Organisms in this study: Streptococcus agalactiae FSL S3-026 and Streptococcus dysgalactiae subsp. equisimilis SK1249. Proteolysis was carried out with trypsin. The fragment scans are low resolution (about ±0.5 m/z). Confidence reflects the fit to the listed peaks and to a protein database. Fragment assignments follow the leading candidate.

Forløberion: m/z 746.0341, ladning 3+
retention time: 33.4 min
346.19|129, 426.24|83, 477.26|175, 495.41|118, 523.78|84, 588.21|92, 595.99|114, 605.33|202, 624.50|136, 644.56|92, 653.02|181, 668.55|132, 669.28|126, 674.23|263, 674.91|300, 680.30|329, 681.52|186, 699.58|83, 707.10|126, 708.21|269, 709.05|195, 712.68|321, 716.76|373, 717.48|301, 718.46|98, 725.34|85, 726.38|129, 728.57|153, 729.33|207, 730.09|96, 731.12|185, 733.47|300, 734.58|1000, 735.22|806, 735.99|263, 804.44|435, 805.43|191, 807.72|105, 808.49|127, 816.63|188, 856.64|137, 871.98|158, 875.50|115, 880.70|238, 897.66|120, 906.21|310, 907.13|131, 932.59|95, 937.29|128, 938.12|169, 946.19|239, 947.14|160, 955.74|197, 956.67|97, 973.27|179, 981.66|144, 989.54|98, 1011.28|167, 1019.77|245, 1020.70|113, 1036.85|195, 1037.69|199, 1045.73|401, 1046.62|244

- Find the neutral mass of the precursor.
  The m/z less the proton mass (1.00728), all multiplied by 3, is 2235.080 Da.

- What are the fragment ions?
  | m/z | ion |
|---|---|
| 346.19 | y3 |
| 426.24 | b4 |
| 477.26 | y4 |
| 495.41 | b9 2+ |
| 595.99 | b11 2+ |
| 605.33 | y5 |
| 624.50 | y11 2+ |
| 653.02 | b12 2+ |
| 680.30 | y18 3+ |
| 712.68 | y19 3+ |
| 716.76 | b13 2+ |
| 731.12 | y13 2+ |
| 733.47 | y6 |
| 804.44 | y7 |
| 805.43 | y7 13C |
| 816.63 | b15 2+ |
| 856.64 | y15 2+ |
| 875.50 | b8 |
| 880.70 | b16 2+ |
| 906.21 | y16 2+ |
| 932.59 | y8 |
| 946.19 | b17 2+ |
| 955.74 | y17 2+ |
| 981.66 | b18 2+ |
| 989.54 | b9 |
| 1019.77 | y18 2+ |
| 1045.73 | b19 2+ |

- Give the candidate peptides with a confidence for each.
  TPQVVNHVNSNNQAQQMAQK
P(correct): 0.99

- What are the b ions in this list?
  b4, b8, b9, b11, b12, b13, b15, b16, b17, b18 and b19.

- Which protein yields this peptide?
  Protein B (P09879, Streptococcus agalactiae), residues 5 to 24; number of other genes with the same peptide: 4.

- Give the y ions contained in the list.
  y3, y4, y5, y6, y7, y8, y11, y13, y15, y16, y17, y18 and y19.

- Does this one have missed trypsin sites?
  None present.